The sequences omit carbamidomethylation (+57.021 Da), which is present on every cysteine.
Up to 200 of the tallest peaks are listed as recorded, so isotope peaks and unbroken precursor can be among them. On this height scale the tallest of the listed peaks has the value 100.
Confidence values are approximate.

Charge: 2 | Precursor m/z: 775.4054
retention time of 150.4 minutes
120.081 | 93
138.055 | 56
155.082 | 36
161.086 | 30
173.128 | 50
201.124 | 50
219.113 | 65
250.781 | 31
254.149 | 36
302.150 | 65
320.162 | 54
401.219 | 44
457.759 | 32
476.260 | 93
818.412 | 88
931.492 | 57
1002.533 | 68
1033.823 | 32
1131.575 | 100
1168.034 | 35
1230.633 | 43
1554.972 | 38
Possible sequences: {"FATVEAIQVDGPFR": "99%"}
Mods: none
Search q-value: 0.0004
Protein match: Rhodanese domain-containing protein (LOC112282921, A0A7I4DPW0)
Protein positions: 485-498
Organism: Physcomitrium patens
Residues whose order the peaks leave open: F1-A2, V4-E5, Q8-D10, P12-R14
Assignments:
ion	m/z
immonium F	120.081
int(GP)	155.082
int(TV-CO)	173.128
int(TV)	201.124
b2+	219.113
b3-H2O+	302.150
b3+	320.162
b4-H2O+	401.219
y4+	476.260
y7+	818.412
y8+	931.492
y9+	1002.533
b11+	1131.575
y11+	1230.633

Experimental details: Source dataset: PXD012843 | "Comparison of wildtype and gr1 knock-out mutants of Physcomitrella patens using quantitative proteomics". Organism(s): Physcomitrium patens. Recorded for this sample: material: protonema; treatment: low light; mixed genotypes: wild type background (plastid roGFP2 sensor line) and gr1 knockout. Enzyme used for proteolysis: trypsin. The instrument was Q Exactive, and the fragmentation method was HCD.